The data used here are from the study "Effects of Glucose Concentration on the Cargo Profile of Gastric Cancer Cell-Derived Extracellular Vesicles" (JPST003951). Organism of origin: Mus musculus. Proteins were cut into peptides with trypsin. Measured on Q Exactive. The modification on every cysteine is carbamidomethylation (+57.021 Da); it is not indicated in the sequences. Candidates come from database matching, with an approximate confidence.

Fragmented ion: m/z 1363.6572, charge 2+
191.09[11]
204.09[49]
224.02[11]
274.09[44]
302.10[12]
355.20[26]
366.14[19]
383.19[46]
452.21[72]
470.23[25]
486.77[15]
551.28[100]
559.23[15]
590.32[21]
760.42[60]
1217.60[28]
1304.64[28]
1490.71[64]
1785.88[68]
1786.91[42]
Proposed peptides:
1) [-17.0265]-QGTLSVDGEAPVVGESPSGTDGLNLDTK 0.90
Formula: C114H184N30O47
Precursor error: +2.5 ppm
Intensity explained: 73%
Protein: Agrin (Agrn, A2ASQ1)
Location: 1347-1374
Species: Mus musculus
Measured neutral mass: 2725.300 Da
Peak assignments:
191.09[11] unassigned
204.09[49] unassigned
224.02[11] unassigned
274.09[44] unassigned
302.10[12] internal-DGE
355.20[26] a4
366.14[19] unassigned
383.19[46] b4
452.21[72] b5-H2O
470.23[25] b5
486.77[15] unassigned
551.28[100] b6-H2O
559.23[15] unassigned
590.32[21] y5
760.42[60] y7
1217.60[28] y12
1304.64[28] y13
1490.71[64] y15
1785.88[68] y18
1786.91[42] unassigned